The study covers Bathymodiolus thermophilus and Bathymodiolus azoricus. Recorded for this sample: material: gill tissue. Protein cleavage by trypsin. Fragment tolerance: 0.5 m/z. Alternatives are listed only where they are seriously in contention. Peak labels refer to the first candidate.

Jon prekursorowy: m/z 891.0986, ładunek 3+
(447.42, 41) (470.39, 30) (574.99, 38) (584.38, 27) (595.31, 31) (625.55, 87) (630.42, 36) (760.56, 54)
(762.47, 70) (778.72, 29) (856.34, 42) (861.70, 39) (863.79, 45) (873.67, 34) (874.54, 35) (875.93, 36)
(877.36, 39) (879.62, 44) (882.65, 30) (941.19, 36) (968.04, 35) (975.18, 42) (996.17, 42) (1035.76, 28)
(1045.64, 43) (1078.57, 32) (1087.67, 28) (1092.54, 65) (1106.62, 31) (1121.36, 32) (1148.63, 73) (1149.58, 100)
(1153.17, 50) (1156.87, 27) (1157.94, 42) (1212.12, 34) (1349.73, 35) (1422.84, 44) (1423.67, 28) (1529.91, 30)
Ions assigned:
447.42 → y4
760.56 → y7
1148.63 → y10
574.99 → y10++
625.55 → y11++
874.54 → y15++
996.17 → y17++
470.39 → b4
584.38 → b5
1087.67 → b9
630.42 → b11++
1422.84 → b12
762.47 → b13++
1156.87 → b20++
1035.76 → y18-H2O++
1423.67 → b12 isotope
Best candidate: NILENPGWYTAYTPYQAEISQGR
ID confidence: fairly high, 90%
Modifications: none
Formula: C121H175N31O38
Explained intensity: 41%
Bonds covered: 11 of 22
Order not fixed by the main ion series: N1-E4, G7-W8, T10-A11, P14-Q16, A17-I19, Q21-R23